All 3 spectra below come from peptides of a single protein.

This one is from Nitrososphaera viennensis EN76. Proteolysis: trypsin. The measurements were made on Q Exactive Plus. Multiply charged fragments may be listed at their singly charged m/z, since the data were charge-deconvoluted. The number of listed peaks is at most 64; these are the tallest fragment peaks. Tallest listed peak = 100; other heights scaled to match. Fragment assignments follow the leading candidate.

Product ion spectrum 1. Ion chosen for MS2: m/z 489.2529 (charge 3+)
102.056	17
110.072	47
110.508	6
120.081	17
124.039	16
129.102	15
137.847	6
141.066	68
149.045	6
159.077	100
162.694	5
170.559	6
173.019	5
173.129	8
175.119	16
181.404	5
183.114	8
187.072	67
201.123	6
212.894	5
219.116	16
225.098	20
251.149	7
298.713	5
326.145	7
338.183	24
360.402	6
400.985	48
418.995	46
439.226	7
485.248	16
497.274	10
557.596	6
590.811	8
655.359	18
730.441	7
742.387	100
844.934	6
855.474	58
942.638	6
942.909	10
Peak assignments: 102.056 is imm. E | 110.072 is imm. H | 120.081 is imm. F | 159.077 is a2 | 173.129 is VT-28 internal | 175.119 is y1 | 183.114 is VT-18 internal | 187.072 is b2 | 201.123 is VT internal | 225.098 is SH internal | 251.149 is HL internal | 326.145 is TSH internal | 338.183 is y2 | 485.248 is y3 | 590.811 is y10(2+) | 655.359 is y5 | 742.387 is y6 | 855.474 is y7
Peptide: GEVTSHLSGLFYR (0.99)

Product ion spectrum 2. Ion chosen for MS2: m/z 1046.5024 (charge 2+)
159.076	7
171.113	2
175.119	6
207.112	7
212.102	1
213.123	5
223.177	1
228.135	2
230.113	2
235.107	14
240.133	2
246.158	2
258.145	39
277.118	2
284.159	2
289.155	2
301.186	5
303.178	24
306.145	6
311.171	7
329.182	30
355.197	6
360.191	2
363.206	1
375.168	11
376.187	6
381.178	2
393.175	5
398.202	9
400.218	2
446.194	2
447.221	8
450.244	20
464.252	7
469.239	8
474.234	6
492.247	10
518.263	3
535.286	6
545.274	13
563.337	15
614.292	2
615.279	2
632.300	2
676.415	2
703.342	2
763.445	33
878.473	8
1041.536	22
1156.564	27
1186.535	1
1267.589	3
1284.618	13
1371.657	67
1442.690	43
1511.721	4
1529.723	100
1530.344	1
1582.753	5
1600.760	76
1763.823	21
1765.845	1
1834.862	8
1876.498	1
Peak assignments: 159.076 is b2 | 171.113 is VA internal | 175.119 is y1 | 207.112 is AY-28 internal | 212.102 is ASA-18 internal | 228.135 is GVA internal | 230.113 is ASA internal | 235.107 is AY internal | 240.133 is b3-18 | 246.158 is y2 | 258.145 is b3 | 301.186 is a4 | 303.178 is y3 | 306.145 is AYA internal | 311.171 is b4-18 | 329.182 is b4 | 393.175 is AYAS internal | 450.244 is y4 | 464.252 is a5 | 474.234 is b5-18 | 492.247 is b5 | 545.274 is b6-18 | 632.300 is b7-18 | 676.415 is y6 | 703.342 is b8-18 | 763.445 is y7 | 878.473 is y8 | 1041.536 is y9 | 1156.564 is y10 | 1267.589 is y11-17 | 1284.618 is y11 | 1371.657 is y12 | 1442.690 is y13 | 1511.721 is y14-18 | 1529.723 is y14 | 1582.753 is y15-18 | 1600.760 is y15 | 1763.823 is y16 | 1834.862 is y17
Peptide: TGVAYASASQDYDSILFGAR (0.99)

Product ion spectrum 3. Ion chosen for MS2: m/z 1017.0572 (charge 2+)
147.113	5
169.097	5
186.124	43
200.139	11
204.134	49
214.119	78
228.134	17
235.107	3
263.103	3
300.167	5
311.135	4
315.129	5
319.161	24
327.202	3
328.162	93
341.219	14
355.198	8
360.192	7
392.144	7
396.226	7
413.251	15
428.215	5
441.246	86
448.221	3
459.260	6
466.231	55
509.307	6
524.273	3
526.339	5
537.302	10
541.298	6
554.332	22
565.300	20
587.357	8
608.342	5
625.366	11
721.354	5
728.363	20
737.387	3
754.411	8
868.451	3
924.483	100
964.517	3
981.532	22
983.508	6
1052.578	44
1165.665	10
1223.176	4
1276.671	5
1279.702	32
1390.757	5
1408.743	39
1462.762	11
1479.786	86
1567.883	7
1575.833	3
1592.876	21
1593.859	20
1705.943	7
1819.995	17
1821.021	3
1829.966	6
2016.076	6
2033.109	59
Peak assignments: 147.113 is y1 | 186.124 is a2 | 200.139 is NL-28 internal | 204.134 is y2 | 214.119 is b2 | 228.134 is NL internal | 235.107 is FD-28 internal | 263.103 is FD internal | 300.167 is a3 | 311.135 is b3-17 | 315.129 is AEN internal | 319.161 is y3 | 327.202 is VNL internal | 328.162 is b3 | 341.219 is NLL internal | 360.192 is PVY internal | 413.251 is a4 | 428.215 is LAEN internal | 441.246 is b4 | 448.221 is y4-18 | 459.260 is PVYV internal | 466.231 is y4 | 526.339 is a5 | 537.302 is b5-17 | 554.332 is b5 | 565.300 is y5 | 608.342 is b6-17 | 625.366 is b6 | 721.354 is PVYVFD internal | 728.363 is y6 | 737.387 is b7-17 | 754.411 is b7 | 868.451 is b8 | 924.483 is y8 | 964.517 is b9-17 | 981.532 is b9 | 1052.578 is y9 | 1165.665 is y10 | 1279.702 is y11 | 1408.743 is y12 | 1462.762 is y13-17 | 1479.786 is y13 | 1567.883 is b14 | 1575.833 is y14-17 | 1592.876 is y14 | 1705.943 is y15 | 1819.995 is y16 | 1829.966 is b16 | 2033.109 is precursor
Peptide: NVNLLAENIKPVYVFDGK (0.99)

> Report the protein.
Flap endonuclease 1 (fen, A0A060HFX3).

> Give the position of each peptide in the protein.
GEVTSHLSGLFYR (52-64), NVNLLAENIKPVYVFDGK (65-82), TGVAYASASQDYDSILFGAR (163-182).

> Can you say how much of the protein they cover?
Sequence coverage is 15% (51 of 341 residues).